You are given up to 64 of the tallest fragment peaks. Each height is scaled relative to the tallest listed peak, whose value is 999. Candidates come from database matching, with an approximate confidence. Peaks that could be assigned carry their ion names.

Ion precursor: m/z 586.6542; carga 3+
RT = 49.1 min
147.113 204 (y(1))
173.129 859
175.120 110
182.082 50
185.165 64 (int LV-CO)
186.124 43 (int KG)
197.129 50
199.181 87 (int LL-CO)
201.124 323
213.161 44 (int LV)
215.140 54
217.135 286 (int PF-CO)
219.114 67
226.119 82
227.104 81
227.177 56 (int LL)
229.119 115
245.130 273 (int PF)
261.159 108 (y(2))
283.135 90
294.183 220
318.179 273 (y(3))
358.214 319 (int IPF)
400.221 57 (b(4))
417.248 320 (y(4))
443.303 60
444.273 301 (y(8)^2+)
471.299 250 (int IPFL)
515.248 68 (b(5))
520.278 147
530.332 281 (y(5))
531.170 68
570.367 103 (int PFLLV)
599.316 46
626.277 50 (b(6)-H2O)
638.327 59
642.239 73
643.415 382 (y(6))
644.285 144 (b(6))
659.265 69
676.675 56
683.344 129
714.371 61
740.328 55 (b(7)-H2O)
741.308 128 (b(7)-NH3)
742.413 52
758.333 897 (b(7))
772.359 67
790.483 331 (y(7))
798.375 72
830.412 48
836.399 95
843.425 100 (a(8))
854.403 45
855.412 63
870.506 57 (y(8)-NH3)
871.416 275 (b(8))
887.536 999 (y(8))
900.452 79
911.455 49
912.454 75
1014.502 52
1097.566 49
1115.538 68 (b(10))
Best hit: VKGDDENIPFLLVGNK, secure, 99%
Calculated mass: 1756.9359 Da; Intensity explained: 65%; Neutral mass: 1756.941 Da; Residues the ladder does not order: V1-D4

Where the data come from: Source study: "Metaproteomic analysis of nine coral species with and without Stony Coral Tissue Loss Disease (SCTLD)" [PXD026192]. Experimental condition: organism: Pseudodiploria clivosa; material: coral nubbin (tissue with skeleton). enzyme=trypsin. Acquisition instrument: Orbitrap Fusion Lumos.